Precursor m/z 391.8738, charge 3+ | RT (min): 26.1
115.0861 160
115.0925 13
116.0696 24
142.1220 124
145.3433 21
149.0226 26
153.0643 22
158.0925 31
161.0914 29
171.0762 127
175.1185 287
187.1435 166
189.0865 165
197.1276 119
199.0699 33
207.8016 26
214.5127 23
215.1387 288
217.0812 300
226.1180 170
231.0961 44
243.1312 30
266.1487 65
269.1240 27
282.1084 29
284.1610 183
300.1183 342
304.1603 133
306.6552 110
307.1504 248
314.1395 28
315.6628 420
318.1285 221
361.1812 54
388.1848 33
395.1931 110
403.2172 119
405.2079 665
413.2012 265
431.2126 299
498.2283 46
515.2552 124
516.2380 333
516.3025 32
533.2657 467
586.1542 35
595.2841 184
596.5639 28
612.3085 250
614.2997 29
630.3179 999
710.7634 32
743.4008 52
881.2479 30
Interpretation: ITSEIPQTER (prob. 0.99)
Mods: none; Error: -3.5 ppm; Cleavages seen: 7 of 9; Source protein: SAP domain-containing ribonucleoprotein (SARNP, P82979); Protein positions: 93-102; Protein's organism: Homo sapiens; Observed mass: 1172.600 Da; Residues the ladder does not order: I1-T2, S3-E4
Fragment matches:
630.3179: y5
405.2079: y3
533.2657: y4
315.6628: y5²⁺
300.1183: int(TSE-H2O)
516.2380: y4-NH3
217.0812: int(SE)
431.2126: b4
215.1387: b2
175.1185: y1
413.2012: b4-H2O
612.3085: y5-H2O
307.1504: y5-NH3²⁺
318.1285: int(TSE)
284.1610: b3-H2O
226.1180: int(PQ)
187.1435: a2
189.0865: int(TS)
304.1603: y2
171.0762: int(TS-H2O)
515.2552: y4-H2O
403.2172: a4
197.1276: b2-H2O
306.6552: y5-H2O²⁺
743.4008: y6
231.0961: int(TE)
199.0699: int(SE-H2O)
388.1848: y3-NH3
158.0925: y1-NH3
243.1312: int(EI)
161.0914: int(TS-CO)

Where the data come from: Biological source: Homo sapiens. The digest was prepared with trypsin. Fragmentation | HCD.